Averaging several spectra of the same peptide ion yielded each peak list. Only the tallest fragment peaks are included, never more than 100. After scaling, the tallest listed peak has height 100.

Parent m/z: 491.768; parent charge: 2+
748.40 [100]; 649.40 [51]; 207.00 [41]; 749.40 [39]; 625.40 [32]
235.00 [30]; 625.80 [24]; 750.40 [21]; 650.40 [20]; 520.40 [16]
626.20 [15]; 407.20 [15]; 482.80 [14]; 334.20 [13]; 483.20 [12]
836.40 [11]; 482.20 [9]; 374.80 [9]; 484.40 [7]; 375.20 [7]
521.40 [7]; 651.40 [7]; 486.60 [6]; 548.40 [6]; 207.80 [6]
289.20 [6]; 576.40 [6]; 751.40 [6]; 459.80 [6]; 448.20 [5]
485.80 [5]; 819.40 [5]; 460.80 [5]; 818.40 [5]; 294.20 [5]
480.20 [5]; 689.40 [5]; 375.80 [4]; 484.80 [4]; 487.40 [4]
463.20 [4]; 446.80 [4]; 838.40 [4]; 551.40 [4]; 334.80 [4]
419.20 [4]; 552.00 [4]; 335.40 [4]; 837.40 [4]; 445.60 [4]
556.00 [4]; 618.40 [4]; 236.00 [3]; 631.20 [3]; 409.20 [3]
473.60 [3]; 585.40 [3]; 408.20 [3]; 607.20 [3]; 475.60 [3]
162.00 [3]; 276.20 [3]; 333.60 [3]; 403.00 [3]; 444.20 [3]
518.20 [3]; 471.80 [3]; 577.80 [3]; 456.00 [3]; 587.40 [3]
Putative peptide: SFVEILM(ox)K, probability 99%
Theoretical neutral mass: 981.5205 Da
Matched intensity: 56%
Backbone bonds with an ion: 6 of 7
Order not fixed by the main ion series: S1-F2
Fragment ions:
a2: 207.00
b2: 235.00
y2: 294.20
b3: 334.20
y6++: 374.80
y3: 407.20
y3 M+1: 408.20
b4: 463.20
precursor-H2O++: 482.80
y4: 520.40
b5: 576.40
y5: 649.40
y5 M+1: 650.40
b6: 689.40
y6: 748.40
y6 M+1: 749.40
b7-H2O: 818.40
b7: 836.40
b7 M+1: 837.40

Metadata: Species sampled: Danio rerio. Fragmented by CID. MS2 resolution: low (0.5 m/z tolerance).